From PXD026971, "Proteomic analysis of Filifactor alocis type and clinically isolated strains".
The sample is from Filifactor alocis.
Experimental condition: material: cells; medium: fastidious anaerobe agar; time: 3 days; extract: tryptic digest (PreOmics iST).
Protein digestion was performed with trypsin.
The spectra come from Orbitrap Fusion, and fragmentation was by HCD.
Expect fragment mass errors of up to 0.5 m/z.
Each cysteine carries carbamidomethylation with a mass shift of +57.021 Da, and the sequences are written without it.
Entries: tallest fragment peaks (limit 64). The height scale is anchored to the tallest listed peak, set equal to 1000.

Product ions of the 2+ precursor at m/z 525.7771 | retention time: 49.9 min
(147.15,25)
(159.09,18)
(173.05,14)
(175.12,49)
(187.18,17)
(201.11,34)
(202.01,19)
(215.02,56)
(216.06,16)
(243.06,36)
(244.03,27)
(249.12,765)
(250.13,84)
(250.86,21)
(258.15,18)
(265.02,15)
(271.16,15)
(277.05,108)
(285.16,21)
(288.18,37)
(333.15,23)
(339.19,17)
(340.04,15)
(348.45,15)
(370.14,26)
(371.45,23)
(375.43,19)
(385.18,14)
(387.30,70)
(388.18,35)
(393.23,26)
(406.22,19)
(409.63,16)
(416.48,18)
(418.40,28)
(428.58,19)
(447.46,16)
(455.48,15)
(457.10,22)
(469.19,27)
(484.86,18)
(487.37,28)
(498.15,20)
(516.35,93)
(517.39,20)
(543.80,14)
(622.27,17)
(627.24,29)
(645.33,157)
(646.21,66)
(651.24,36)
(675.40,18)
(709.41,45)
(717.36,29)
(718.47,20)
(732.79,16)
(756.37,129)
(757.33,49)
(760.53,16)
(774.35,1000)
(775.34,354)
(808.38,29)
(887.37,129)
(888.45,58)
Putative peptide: YIEEEVIR, 0.99
Mods: none | Protein's organism: Filifactor alocis
Peak labels:
- 175.12: y1
- 249.12: a2
- 277.05: b2
- 288.18: y2
- 370.14: y3-NH3
- 387.30: y3
- 516.35: y4
- 517.39: y4 M+1
- 627.24: y5-H2O
- 645.33: y5
- 756.37: y6-H2O
- 774.35: y6
- 775.34: y6 M+1
- 887.37: y7
- 888.45: y7 M+1